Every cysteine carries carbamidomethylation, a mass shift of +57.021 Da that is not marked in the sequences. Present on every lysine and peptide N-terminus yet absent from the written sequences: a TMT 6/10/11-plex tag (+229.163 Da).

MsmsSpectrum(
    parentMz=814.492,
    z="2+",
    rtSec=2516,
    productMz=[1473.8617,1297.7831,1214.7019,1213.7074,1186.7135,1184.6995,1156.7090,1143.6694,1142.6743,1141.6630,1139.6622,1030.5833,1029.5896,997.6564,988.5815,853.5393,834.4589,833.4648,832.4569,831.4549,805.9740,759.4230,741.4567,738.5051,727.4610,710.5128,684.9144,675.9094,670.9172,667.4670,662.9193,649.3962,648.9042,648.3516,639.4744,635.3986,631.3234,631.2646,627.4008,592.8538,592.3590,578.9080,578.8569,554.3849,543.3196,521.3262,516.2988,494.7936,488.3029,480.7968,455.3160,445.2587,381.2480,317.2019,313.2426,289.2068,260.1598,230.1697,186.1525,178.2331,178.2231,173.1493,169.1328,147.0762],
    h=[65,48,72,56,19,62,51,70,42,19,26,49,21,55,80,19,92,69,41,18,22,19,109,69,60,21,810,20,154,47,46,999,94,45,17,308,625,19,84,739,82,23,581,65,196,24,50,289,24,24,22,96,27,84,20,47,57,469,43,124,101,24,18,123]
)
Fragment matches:
147.0762  y1+
260.1598  y2+
997.6564  y7+
592.3590  y9++
317.2019  b1+
445.2587  b2+
516.2988  b3+
631.3234  b4+
988.5815  b5+
494.7936  b5++
543.3196  b6++
1184.6995  b7+
592.8538  b7++
1297.7831  b8+
649.3962  b8++
684.9144  b9++
741.4567  b10++
675.9094  b9-H2O++
289.2068  a1+
488.3029  a3+
1156.7090  a7+
805.9740  prec-NH3++
381.2480  internal PVLA
455.3160  internal KP
554.3849  internal KPV
667.4670  internal KPVL
230.1697  tag ion
Proposed peptide: SQADKPVLAIQ
Probability correct: 0.99
Modified residues: only the fixed ones | Matched intensity: 67% | Backbone bonds with an ion: 10 of 10 | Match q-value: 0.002 | Measured neutral mass: 1626.969 Da | Stretches of unproven order: none

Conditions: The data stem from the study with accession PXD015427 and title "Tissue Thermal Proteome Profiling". Sample source (organism): Rattus norvegicus. The digesting enzyme was trypsin. Instrument: Q Exactive, HCD.